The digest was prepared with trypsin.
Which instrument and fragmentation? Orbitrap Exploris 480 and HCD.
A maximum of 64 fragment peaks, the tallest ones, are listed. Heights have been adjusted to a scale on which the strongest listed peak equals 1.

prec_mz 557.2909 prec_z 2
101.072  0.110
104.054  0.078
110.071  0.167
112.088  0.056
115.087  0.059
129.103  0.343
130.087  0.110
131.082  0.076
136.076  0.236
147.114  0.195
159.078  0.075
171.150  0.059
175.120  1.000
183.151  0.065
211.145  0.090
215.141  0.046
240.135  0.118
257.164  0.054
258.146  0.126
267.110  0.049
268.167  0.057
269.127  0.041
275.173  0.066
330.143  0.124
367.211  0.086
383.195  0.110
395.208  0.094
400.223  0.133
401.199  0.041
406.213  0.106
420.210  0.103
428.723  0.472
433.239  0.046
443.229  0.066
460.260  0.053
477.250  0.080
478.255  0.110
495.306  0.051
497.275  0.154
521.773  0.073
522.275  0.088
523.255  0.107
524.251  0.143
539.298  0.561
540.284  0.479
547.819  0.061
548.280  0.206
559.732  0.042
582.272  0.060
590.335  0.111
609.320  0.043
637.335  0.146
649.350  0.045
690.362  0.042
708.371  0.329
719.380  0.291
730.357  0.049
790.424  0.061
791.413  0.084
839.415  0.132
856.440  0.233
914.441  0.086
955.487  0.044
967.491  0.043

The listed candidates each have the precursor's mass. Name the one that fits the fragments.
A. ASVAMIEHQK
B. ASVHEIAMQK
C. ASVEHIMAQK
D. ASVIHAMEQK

Option B. Count of matched b and y ions: 11 for A, 18 for B, 15 for C and 11 for D.

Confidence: almost certain, 99%
Peak identities: y1 147.114, y2 275.173, y3 406.213, y4 477.250, y5 590.335, y6 719.380, y7 856.440, y7^2+ 428.723, y8^2+ 478.255, y9^2+ 521.773, b2 159.078, b3 258.146, b4 395.208, b5 524.251, b6 637.335, b7 708.371, b8 839.415, b8^2+ 420.210, y1-H2O 129.103, y1-NH3 130.087, y2-H2O 257.164, b3-H2O 240.135, b7-H2O 690.362, a2 131.082, a4 367.211, internal-HE 267.110, immonium Q 101.072, immonium M 104.054, immonium H 110.071, y9^2+ 13C 522.275